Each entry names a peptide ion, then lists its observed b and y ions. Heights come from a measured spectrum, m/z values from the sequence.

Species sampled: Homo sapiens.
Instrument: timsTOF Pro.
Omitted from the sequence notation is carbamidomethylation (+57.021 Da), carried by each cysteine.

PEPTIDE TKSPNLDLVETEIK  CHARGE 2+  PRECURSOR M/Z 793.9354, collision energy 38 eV
317.182	50 [b3]
619.330	71 [y5]
641.362	46 [b6]
718.398	95 [y6]
756.389	100 [b7]
831.482	38 [y7]
1270.689	18 [y11]
1357.721	62 [y12]

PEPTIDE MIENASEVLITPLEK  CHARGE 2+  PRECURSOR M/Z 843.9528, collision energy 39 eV
374.174	42 [b3]
389.239	41 [y3]
486.292	91 [y4]
488.217	66 [b4]
559.254	42 [b5]
587.340	100 [y5]
700.424	45 [y6]
775.329	21 [b7]
813.508	43 [y7]
874.398	38 [b8]
912.576	32 [y8]
987.482	31 [b9]
1041.619	32 [y9]
1100.566	58 [b10]
1128.651	86 [y10]
1199.688	17 [y11]
1201.613	19 [b11]

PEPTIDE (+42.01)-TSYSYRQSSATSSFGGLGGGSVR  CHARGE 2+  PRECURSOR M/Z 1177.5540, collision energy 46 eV
418.241	65 [y4]
475.262	81 [y5]
481.193	77 [b4]
532.284	46 [y6]
644.256	65 [b5]
702.389	39 [y8]
759.411	94 [y9]
906.479	68 [y10]
993.511	53 [y11]
1080.543	68 [y12]
1181.591	100 [y13]
1252.628	59 [y14]
1339.660	40 [y15]
1426.692	30 [y16]
1554.751	34 [y17]

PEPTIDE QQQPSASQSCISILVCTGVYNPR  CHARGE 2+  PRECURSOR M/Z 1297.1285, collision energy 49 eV
386.215	50 [y3]
549.278	100 [y4]
648.346	84 [y5]
705.368	59 [y6]
966.446	42 [y8]
1065.515	44 [y9]
1178.599	64 [y10]
1215.542	43 [b11]

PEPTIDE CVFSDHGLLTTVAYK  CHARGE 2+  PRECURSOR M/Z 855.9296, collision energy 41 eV
310.176	59 [y2]
381.213	81 [y3]
407.175	79 [b3]
480.282	67 [y4]
494.207	100 [b4]
682.377	89 [y6]
795.461	35 [y7]
803.314	83 [b7]
916.398	75 [b8]
965.567	42 [y9]
1029.482	70 [b9]
1102.625	98 [y10]
1130.530	40 [b10]
1217.652	72 [y11]
1304.684	20 [y12]
1401.683	84 [b13]
1451.753	53 [y13]

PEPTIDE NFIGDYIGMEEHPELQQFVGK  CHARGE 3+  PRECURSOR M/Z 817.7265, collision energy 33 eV
262.119	52 [b2]
375.203	54 [b3]
547.251	54 [b5]
710.314	51 [b6]
720.859	100 [y12++]
814.891	55 [y14++]
819.472	15 [y7]
871.433	86 [y15++]
948.515	22 [y8]
1038.988	98 [y18++]
1074.988	39 [b18++]
1095.530	25 [y19++]

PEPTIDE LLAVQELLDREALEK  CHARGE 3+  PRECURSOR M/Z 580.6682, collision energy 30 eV
227.175	87 [b2]
672.362	95 [y11++]
721.896	95 [y12++]
757.415	80 [y13++]
813.957	100 [y14++]
973.531	32 [y8]

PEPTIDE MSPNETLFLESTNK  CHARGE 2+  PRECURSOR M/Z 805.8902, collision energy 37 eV
449.235	38 [y4]
578.278	39 [y5]
691.362	56 [y6]
838.430	59 [y7]
920.418	43 [b8]
951.515	100 [y8]
1033.502	57 [b9]
1052.562	86 [y9]
1181.605	86 [y10]
1295.648	28 [y11]
1392.701	43 [y12]

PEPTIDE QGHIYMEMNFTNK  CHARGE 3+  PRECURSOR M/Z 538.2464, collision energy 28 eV
323.146	100 [b3]
436.230	27 [b4]
509.272	87 [y4]
599.294	57 [b5]
623.315	66 [y5]
730.334	47 [b6]
754.355	75 [y6]
859.377	84 [b7]
883.398	54 [y7]

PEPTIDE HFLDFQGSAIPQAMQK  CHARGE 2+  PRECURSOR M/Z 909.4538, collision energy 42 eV
285.135	100 [b2]
660.314	83 [b5]
702.360	100 [y6]
788.373	54 [b6]
1116.547	33 [b10]
1158.594	29 [y11]
1420.689	36 [y13]

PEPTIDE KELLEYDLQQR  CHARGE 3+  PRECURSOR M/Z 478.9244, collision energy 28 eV
258.145	97 [b2]
303.178	63 [y2]
371.229	59 [b3]
431.236	99 [y3]
484.313	97 [b4]
544.320	67 [y4]
589.314	57 [y9++]
613.356	99 [b5]
659.347	100 [y5]
776.419	88 [b6]
822.410	20 [y6]
891.446	64 [b7]
1004.530	39 [b8]

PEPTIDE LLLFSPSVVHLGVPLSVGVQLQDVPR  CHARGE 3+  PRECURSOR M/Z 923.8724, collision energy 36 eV
227.175	67 [b2]
272.172	47 [y2]
340.259	53 [b3]
371.240	60 [y3]
477.772	72 [y8++]
487.328	41 [b4]
547.324	62 [b10++]
574.360	41 [b5]
614.326	35 [y5]
632.377	58 [b12++]
671.413	50 [b6]
681.911	85 [b13++]
704.401	100 [y13++]
727.410	47 [y6]
786.979	48 [b15++]
830.495	56 [b16++]
855.468	47 [y7]
907.518	5 [y17++]
908.540	31 [b18++]
954.537	52 [y8]
956.582	21 [b9]
1011.558	32 [y9]
1078.646	46 [b21++]
1098.629	60 [y21++]
1110.627	49 [y10]
1142.145	53 [y22++]
1142.675	52 [b22++]
1197.659	52 [y11]
1215.679	80 [y23++]
1272.221	13 [y24++]
1310.743	38 [y12]
1362.814	14 [b13]
1407.795	41 [y13]

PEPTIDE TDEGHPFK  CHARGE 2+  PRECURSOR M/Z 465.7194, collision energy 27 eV
391.234	84 [y3]
528.293	59 [y4]
540.205	80 [b5]
585.314	100 [y5]
714.357	57 [y6]
784.326	48 [b7]

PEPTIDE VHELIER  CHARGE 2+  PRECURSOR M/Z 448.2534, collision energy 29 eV
366.177	22 [b3]
417.246	16 [y3]
530.330	33 [y4]
592.345	12 [b5]
659.372	100 [y5]
796.431	9 [y6]